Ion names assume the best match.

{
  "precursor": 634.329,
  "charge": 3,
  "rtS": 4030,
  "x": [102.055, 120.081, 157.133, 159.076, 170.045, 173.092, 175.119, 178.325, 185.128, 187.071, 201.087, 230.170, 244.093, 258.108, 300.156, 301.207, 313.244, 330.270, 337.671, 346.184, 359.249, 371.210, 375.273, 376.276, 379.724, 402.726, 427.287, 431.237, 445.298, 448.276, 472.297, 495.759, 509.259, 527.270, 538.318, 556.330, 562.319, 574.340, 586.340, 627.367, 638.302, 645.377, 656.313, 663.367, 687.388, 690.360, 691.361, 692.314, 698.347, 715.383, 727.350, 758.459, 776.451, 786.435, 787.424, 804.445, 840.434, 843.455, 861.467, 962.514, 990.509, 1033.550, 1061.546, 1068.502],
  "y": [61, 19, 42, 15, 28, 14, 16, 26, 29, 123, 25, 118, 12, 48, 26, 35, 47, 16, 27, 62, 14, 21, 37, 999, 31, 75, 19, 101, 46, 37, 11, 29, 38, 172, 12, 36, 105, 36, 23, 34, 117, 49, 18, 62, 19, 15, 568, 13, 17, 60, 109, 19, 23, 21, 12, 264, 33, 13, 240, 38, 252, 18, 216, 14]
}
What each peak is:
376.28: y_1 +K[TMT6plex]
527.27: y_2 +C[Trioxidation]
656.31: y_3 +E
727.35: y_4 +A
840.43: y_5 +L
301.21: b_1 +[TMT6plex]-A
448.28: b_2 +F
562.32: b_3 +N
691.36: b_4 +E
804.45: b_5 +L
861.47: b_6 +G
990.51: b_7 +E
1061.55: b_8 +A
359.25: y_1-NH3
509.26: y_2-H2O
638.30: y_3-H2O
786.44: b_5-H2O
787.42: b_5-NH3
843.46: b_6-H2O
663.37: a_4
776.45: a_5
962.51: a_7
1033.55: a_8
157.13: internal-AL-CO
159.08: internal-GE-CO
173.09: internal-EA-CO
185.13: internal-AL
187.07: internal-GE
201.09: internal-EA
244.09: internal-NE
258.11: internal-GEA
300.16: internal-ELG
102.06: E immonium
120.08: F immonium
230.17: tag ion
Best hit: [TMT6plex]-AFNELGEALAEC[Trioxidation]K[TMT6plex], 90%
Modified residues: a TMT 6/10/11-plex tag on the N-terminus, trioxidation on C12 and a TMT 6/10/11-plex tag on K13
Chemical formula: C76[13C]8H135N17[15N]2O28S
Calculated mass: 1899.9654 Da
Explained intensity: 81%
Bond coverage: 12 of 12
Protein: Myosin-binding protein C, fast-type (Mybpc2, Q5XKE0)
Observed mass: 1899.965 Da
Order not fixed by the main ion series: none

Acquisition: organism=Mus musculus. The study asks how the natural compound Corylin delays aging in mice, using proteome, phosphoproteome and lysine acetylome profiling of quadriceps, kidney and liver from male and female mice. Young, aged, and aged Corylin-treated mice are compared, with samples multiplexed by TMT 10-plex labeling alongside a pooled reference channel. These runs are the phosphoproteome part. The sample: strain: C57BL/6J; material: quadriceps muscle; extract: TiO2 phosphopeptide enrichment (acetyl-lysine flow-through); sex: male; mixed groups: young, aged, aged + Corylin, pooled reference. Cleavage enzyme: trypsin. The instrument used was Orbitrap Fusion Lumos.